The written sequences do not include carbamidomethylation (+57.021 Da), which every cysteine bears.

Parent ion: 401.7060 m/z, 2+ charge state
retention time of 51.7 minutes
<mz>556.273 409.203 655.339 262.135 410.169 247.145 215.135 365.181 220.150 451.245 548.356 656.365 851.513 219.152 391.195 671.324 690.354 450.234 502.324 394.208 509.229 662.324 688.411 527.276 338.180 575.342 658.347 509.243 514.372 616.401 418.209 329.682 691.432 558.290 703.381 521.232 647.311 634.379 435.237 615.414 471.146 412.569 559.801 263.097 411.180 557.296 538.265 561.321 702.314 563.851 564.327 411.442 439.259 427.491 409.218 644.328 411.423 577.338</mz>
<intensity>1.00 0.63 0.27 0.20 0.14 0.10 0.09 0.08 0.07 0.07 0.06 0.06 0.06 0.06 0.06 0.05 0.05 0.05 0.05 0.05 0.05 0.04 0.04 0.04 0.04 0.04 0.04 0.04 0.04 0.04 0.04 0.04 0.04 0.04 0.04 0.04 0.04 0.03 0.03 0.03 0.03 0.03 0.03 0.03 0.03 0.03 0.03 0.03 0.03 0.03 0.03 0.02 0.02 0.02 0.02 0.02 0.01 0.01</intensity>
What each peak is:
ion	m/z
y3-H2O	391.20
b4	394.21
y3	409.20
b6	671.32
Potential peptides: {"QPPANYI": "60%"}
Precursor neutral mass: 801.397 Da

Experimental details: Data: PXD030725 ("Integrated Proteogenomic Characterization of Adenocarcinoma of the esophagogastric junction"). Organism: Homo sapiens. Proteins were proteolysed with trypsin. Instrument | autoflex.